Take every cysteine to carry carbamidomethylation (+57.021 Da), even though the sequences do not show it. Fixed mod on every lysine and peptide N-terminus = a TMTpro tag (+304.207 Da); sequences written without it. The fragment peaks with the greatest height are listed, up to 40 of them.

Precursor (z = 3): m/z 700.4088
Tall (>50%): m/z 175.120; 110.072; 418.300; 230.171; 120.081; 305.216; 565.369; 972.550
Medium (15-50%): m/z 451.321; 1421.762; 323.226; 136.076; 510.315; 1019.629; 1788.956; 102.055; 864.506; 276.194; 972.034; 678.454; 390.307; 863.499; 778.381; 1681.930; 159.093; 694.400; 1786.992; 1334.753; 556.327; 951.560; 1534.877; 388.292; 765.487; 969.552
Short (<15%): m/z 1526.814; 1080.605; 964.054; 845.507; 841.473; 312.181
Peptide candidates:
1. LFLSGEEPSKLDR [99%]
Theoretical neutral mass: 2098.1920 Da
Precursor error: +6.0 ppm
Intensity explained: 51%
Bonds covered: 7 of 12
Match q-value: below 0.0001
Protein's organism: Mus musculus
Precursor neutral mass: 2098.205 Da
Order not shown by the fragments: G5-E6, P8-D12
Explained peaks: 102.06 immonium E, 120.08 immonium F, 175.12 y1, 305.22 intact tag, 390.31 a1, 418.30 b1, 510.32 y6(2+), 565.37 b2, 678.45 b3, 694.40 p-18(3+), 765.49 b4, 841.47 y12(2+), 845.51 int. PSKLD, 951.56 b6, 1019.63 y6, 1080.61 b7, 1421.76 y10, 1681.93 y12

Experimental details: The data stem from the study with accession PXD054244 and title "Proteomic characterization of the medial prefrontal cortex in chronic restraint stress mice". Organism(s): Mus musculus. Recorded for this sample: material: medial prefrontal cortex. Digestion enzyme: trypsin. Measured on Orbitrap Fusion Lumos.